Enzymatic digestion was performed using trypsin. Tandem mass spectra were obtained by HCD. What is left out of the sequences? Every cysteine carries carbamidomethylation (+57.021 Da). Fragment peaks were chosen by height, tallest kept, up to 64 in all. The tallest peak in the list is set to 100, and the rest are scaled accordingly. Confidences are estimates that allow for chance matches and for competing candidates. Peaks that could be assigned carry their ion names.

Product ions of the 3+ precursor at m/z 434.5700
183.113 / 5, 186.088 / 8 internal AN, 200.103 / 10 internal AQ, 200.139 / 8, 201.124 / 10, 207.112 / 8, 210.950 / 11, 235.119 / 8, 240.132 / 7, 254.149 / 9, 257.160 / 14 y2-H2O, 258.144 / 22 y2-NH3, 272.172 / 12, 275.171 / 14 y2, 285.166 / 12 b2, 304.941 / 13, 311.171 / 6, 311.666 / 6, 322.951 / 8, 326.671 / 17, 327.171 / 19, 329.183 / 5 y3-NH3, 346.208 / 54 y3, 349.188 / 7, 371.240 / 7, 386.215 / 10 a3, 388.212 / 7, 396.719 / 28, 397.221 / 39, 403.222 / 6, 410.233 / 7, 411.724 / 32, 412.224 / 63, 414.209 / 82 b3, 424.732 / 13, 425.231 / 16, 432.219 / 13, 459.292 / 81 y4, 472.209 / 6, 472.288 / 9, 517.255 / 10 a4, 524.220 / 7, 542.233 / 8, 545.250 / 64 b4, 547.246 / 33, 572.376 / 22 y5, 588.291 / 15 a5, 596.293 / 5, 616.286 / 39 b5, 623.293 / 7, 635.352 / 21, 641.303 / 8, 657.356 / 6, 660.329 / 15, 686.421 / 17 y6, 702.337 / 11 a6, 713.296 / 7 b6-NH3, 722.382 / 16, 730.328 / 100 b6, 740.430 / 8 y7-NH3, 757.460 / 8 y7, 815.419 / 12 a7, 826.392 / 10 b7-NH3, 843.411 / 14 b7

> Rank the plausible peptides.
RQEMANILAQK [0.99]

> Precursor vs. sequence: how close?
m/z (calc) = 434.5713; error = -3.1 ppm.

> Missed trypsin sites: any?
Missed cleavages: 1; C-terminal to R1.